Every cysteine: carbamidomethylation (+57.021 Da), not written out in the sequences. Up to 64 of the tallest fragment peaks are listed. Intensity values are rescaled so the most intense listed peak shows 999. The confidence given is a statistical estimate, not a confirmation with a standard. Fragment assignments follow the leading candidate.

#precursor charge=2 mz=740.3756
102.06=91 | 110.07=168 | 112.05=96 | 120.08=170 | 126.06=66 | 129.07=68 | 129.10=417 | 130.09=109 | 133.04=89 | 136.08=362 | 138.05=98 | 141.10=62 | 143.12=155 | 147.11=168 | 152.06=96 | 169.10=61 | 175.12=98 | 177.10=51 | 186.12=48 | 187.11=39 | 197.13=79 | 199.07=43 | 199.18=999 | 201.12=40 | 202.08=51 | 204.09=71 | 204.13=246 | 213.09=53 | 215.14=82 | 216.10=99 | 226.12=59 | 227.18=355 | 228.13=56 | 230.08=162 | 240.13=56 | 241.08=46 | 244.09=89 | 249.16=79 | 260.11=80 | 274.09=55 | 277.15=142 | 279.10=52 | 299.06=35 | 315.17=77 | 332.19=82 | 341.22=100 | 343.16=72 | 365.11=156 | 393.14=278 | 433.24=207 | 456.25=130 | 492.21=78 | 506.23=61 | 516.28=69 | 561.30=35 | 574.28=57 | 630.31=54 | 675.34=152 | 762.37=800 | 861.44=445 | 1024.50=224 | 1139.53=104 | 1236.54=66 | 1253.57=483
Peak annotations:
- 129.10: y1-H2O
- 130.09: y1-NH3
- 136.08: imm. Y
- 147.11: y1
- 186.12: y2-H2O
- 187.11: y2-NH3
- 199.18: a2
- 202.08: internal SN
- 204.13: y2
- 227.18: b2
- 228.13: internal IN
- 230.08: internal ND
- 279.10: internal DY
- 315.17: y3-NH3
- 332.19: y3
- 341.22: b3
- 343.16: internal IND
- 393.14: internal NDY
- 433.24: y4
- 456.25: b4
- 492.21: internal NDYV
- 506.23: internal INDY
- 561.30: y5
- 675.34: y6
- 762.37: y7
- 861.44: y8
- 1024.50: y9
- 1139.53: y10
- 1253.57: y11
Putative peptide: LINDYVSNQTQGK
Probability: 0.99
PTMs: none | Calculated mass: 1478.7365 Da | Mass error: +0.1 ppm | Matched intensity: 69% | Backbone bonds with an ion: 11 of 12 | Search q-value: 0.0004

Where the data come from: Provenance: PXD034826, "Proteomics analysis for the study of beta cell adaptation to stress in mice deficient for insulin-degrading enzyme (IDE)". organism=Mus musculus. Digestion was done with trypsin. Instrument: timsTOF. Processing: isotope clusters collapsed and converted to charge 1; other peaks left as measured.